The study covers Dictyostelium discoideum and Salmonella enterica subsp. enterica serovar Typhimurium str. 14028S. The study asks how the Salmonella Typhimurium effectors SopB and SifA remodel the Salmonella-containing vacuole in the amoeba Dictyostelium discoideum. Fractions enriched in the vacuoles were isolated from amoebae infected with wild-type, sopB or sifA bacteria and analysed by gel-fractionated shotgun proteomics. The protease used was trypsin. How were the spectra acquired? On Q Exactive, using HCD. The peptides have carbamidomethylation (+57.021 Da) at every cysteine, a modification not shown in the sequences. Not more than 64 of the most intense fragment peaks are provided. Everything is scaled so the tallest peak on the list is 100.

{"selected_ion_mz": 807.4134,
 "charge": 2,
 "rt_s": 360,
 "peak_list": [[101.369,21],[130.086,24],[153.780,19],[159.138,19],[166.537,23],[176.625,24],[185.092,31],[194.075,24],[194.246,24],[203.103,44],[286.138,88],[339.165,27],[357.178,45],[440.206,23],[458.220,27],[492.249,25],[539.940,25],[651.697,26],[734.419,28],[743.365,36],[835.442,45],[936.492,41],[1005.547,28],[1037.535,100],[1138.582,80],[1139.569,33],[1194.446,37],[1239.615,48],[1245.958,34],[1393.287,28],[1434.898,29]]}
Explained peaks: 835.442 = y8 | 936.492 = y9 | 1037.535 = y10 | 1138.582 = y11 | 1239.615 = y12 | 203.103 = b2 | 130.086 = y1-NH3 | 185.092 = b2-H2O | 286.138 = b3-H2O | 357.178 = b4-H2O | 458.220 = b5-H2O
First choice: TTTATTTTTTATTNVK
Match confidence: 90%
Chemical formula: C65H116N18O29
Precursor mass error: -2.1 ppm
Intensity explained: 52%
Backbone bonds with an ion: 6 of 15
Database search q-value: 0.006
Neutral mass: 1612.812 Da
Residues whose order the peaks leave open: T3-A4, T9-K16